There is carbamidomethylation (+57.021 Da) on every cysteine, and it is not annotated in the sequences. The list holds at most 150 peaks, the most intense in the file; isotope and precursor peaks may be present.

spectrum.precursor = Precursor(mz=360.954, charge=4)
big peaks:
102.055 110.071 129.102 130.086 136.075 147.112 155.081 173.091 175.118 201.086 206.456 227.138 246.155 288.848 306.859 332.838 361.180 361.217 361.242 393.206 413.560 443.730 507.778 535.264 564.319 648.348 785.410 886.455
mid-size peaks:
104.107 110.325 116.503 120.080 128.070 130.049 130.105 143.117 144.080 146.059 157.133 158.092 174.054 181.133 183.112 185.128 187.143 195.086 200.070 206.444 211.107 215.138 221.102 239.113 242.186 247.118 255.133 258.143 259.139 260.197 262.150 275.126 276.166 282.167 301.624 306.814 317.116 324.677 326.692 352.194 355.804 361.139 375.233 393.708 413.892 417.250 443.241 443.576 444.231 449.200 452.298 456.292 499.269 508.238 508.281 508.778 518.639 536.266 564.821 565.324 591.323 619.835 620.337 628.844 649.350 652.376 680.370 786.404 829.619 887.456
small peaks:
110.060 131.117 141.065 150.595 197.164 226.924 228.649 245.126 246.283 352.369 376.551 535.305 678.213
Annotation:
y1 175.118
y2 276.166
y3 375.233
y4 535.264
y5 648.348
y5^2 324.677
y6 785.410
y6^2 393.206
y7 886.455
y7^2 443.730
y8^2 507.778
y9^2 564.319
y9^3 376.551
y10^2 628.844
y11^3 443.241
b2 185.128
y1-NH3 158.092
y2-NH3 259.139
y8-NH3^2 499.269
y10-H2O^2 619.835
a2 157.133
internal-THI 352.194
immonium E 102.055
immonium H 110.071
y6^2+i 393.708
y11^3+i 443.576
y7^2+i 444.231
y8^2+i 508.281
y8^2+2i 508.778
y4+i 536.266
y9^2+i 564.821
y9^2+2i 565.324
y10-H2O^2+i 620.337
y5+i 649.350
y7+i 887.456
Top hit: LAELKTHICVTR (prob. 99%)
PTMs: only the fixed ones
Elemental formula: C62H109N19O18S
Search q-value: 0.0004
Protein: Long-chain specific acyl-CoA dehydrogenase, mitochondrial (Acadl, P51174)
Location: 334-345
Organism: Mus musculus
Observed mass: 1439.787 Da

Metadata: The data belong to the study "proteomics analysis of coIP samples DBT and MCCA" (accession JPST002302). The analysed material came from Mus musculus. Sample details: genotype: wild type; treatment: anti-MCCA antibody pull-down. Protease: trypsin. Fragmentation by HCD; spectra measured on Q Exactive.